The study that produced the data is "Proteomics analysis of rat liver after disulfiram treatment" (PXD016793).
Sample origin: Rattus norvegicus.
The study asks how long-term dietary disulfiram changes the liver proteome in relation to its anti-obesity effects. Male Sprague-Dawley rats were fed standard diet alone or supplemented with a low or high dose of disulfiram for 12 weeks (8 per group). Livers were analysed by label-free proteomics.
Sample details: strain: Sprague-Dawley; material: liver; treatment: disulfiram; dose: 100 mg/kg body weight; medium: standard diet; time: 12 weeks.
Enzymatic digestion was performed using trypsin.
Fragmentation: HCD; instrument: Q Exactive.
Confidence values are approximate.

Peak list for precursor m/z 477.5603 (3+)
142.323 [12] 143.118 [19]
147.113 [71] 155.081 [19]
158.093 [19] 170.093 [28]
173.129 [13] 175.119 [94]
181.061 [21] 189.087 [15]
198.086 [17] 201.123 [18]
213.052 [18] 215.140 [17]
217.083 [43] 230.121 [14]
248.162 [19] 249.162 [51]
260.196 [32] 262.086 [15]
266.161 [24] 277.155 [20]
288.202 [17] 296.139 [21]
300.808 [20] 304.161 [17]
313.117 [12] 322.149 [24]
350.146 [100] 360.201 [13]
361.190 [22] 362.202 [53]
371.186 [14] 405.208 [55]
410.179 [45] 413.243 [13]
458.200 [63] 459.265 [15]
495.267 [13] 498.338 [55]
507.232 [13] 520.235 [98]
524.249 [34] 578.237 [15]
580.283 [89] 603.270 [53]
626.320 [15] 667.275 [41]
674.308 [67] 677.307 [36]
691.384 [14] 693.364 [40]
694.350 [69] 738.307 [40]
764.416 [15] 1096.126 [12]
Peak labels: y(1) at 175.119; y(2) at 304.161; y(3) at 405.208; y(4) at 520.235; y(5) at 667.275; y(6) at 738.307; b(3) at 296.139; b(4) at 410.179; b(6) at 580.283; b(7) at 693.364; b(8) at 764.416; y(1)-NH3 at 158.093; y(5)-CH4SO at 603.270; y(6)-CH4SO at 674.308
Ranked matches:
  ASHNIGIAM[Oxidation]DTER | 99%
Chemical formula: C57H95N19O22S
Precursor mass error: -2.0 ppm
Explained intensity: 38%
Backbone bonds with an ion: 9 of 12
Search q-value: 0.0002
From protein: Dihydrolipoamide acetyltransferase component of pyruvate dehydrogenase complex (Dbt, F7EMY8)
Protein positions: 340-352
Observed mass: 1429.659 Da
Stretches of unproven order: A1-H3, I5-G6